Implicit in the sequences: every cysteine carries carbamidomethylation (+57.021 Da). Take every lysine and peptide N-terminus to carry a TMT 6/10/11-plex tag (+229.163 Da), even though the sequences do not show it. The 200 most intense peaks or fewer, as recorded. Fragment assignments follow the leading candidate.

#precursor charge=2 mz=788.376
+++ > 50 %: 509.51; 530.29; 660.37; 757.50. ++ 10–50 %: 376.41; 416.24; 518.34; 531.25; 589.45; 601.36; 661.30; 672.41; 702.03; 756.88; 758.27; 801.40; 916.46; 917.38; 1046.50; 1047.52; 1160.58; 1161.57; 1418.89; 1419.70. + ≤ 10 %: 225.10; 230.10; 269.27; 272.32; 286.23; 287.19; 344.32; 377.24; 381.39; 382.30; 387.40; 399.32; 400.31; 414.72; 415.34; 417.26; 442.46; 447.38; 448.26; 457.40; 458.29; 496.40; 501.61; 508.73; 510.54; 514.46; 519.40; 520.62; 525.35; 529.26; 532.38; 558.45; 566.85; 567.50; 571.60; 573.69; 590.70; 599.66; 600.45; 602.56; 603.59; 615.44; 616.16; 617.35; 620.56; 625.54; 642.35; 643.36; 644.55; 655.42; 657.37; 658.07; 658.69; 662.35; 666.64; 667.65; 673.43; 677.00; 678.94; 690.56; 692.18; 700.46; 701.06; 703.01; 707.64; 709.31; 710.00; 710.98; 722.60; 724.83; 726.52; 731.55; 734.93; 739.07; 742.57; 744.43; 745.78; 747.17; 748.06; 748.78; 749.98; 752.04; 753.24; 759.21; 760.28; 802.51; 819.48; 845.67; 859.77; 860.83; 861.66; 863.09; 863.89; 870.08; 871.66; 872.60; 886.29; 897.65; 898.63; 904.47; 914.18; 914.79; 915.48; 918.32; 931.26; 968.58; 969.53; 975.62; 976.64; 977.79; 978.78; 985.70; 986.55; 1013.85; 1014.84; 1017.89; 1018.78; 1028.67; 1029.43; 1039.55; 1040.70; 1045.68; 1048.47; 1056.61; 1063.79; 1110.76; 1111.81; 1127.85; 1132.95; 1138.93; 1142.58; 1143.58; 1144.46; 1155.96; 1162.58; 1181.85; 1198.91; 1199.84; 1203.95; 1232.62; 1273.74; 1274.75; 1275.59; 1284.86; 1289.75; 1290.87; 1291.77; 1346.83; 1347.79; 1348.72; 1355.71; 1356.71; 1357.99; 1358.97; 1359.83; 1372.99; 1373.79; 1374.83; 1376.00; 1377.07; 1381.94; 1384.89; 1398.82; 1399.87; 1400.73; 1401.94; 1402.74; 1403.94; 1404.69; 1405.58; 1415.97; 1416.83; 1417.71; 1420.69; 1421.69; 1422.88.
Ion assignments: 416.24 y3 +LQR, 660.37 y5 +ED, 904.47 y7 +ED, 1046.50 y9 +AA, 1161.57 y10 +D, 1232.62 y11 +A, 344.32 b2 +GG, 415.34 b3 +A, 530.29 b4 +D, 601.36 b5 +A, 672.41 b6 +A, 801.40 b7 +E, 916.46 b8 +D, 1160.58 b10 +ED, 1273.74 b11 +L, 642.35 y5-H2O, 417.26 y3+i, 661.30 y5+i, 673.43 b6+i, 802.51 b7+i, 917.38 b8+i, 1047.52 y9+i, 1162.58 y10+i, 1274.75 b11+i
Call: GGADAAEDEDLQR
Match probability: 99%
Other contenders: nothing close
Explained intensity: 35%
Backbone bonds with an ion: 9 of 12
Measured neutral mass: 1574.737 Da
Order not fixed by the main ion series: G1-G2, E9-D10, Q12-R13

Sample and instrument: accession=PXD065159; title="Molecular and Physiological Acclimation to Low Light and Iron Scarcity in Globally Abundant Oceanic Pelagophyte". Sample source (organism): Pelagomonas calceolata. The sample: strain: CCMP1756; material: cells; medium: Aquil synthetic seawater; mixed conditions: iron replete, deplete and resupply at high and low light, day and night, plus pooled reference; fraction: 4. Peptides were generated by digestion with trypsin. Instrument: LTQ Orbitrap Velos, CID. Fragments were measured at unit resolution, so match them within 0.5 m/z.